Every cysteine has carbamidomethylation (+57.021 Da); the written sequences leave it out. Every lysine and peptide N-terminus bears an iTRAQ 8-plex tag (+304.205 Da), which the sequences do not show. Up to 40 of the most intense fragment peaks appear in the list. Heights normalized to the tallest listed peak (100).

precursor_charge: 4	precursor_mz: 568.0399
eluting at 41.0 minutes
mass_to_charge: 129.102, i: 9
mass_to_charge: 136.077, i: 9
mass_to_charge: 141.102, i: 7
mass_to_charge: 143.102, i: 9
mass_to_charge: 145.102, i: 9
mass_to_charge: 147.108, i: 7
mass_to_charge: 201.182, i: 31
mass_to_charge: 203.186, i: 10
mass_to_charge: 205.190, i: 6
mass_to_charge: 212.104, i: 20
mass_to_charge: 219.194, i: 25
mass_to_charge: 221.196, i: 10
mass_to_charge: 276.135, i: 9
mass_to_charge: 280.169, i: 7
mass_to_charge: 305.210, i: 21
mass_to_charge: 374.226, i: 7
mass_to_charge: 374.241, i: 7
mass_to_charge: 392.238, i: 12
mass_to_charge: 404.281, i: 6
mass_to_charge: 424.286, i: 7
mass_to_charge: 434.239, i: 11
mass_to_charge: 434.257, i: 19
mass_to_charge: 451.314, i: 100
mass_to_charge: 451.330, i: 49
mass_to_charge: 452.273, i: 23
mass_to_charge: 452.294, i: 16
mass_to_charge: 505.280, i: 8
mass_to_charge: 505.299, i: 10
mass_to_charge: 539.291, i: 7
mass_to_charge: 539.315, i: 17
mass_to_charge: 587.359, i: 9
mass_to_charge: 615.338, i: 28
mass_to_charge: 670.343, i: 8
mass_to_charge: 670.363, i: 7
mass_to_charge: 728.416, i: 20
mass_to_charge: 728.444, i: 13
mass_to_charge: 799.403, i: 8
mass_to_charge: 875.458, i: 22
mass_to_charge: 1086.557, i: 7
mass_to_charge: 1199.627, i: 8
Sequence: SFMETFQEVAESQK - 90%
Formula: C86[13C]14H157N23[15N]2O32S
Backbone bonds with an ion: 5 of 13
Annotation:
mass_to_charge: 129.102, i: 9, id: unassigned
mass_to_charge: 136.077, i: 9, id: unassigned
mass_to_charge: 141.102, i: 7, id: unassigned
mass_to_charge: 143.102, i: 9, id: unassigned
mass_to_charge: 145.102, i: 9, id: unassigned
mass_to_charge: 147.108, i: 7, id: unassigned
mass_to_charge: 201.182, i: 31, id: unassigned
mass_to_charge: 203.186, i: 10, id: unassigned
mass_to_charge: 205.190, i: 6, id: unassigned
mass_to_charge: 212.104, i: 20, id: unassigned
mass_to_charge: 219.194, i: 25, id: unassigned
mass_to_charge: 221.196, i: 10, id: unassigned
mass_to_charge: 276.135, i: 9, id: unassigned
mass_to_charge: 280.169, i: 7, id: unassigned
mass_to_charge: 305.210, i: 21, id: unassigned
mass_to_charge: 374.226, i: 7, id: unassigned
mass_to_charge: 374.241, i: 7, id: unassigned
mass_to_charge: 392.238, i: 12, id: b1
mass_to_charge: 404.281, i: 6, id: unassigned
mass_to_charge: 424.286, i: 7, id: unassigned
mass_to_charge: 434.239, i: 11, id: unassigned
mass_to_charge: 434.257, i: 19, id: unassigned
mass_to_charge: 451.314, i: 100, id: y1
mass_to_charge: 451.330, i: 49, id: unassigned
mass_to_charge: 452.273, i: 23, id: unassigned
mass_to_charge: 452.294, i: 16, id: unassigned
mass_to_charge: 505.280, i: 8, id: unassigned
mass_to_charge: 505.299, i: 10, id: unassigned
mass_to_charge: 539.291, i: 7, id: y7-NH3++
mass_to_charge: 539.315, i: 17, id: b2
mass_to_charge: 587.359, i: 9, id: unassigned
mass_to_charge: 615.338, i: 28, id: unassigned
mass_to_charge: 670.343, i: 8, id: unassigned
mass_to_charge: 670.363, i: 7, id: b3
mass_to_charge: 728.416, i: 20, id: unassigned
mass_to_charge: 728.444, i: 13, id: unassigned
mass_to_charge: 799.403, i: 8, id: b4
mass_to_charge: 875.458, i: 22, id: unassigned
mass_to_charge: 1086.557, i: 7, id: unassigned
mass_to_charge: 1199.627, i: 8, id: unassigned

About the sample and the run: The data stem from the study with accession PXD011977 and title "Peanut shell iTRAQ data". The sample comes from Arachis hypogaea. Conditions of this sample: run type: fraction series; material: shell; extract: high-pH reversed-phase peptide fraction; itraq channels: mixed treatment conditions. Digestion protease: trypsin. The instrument was TripleTOF 5600.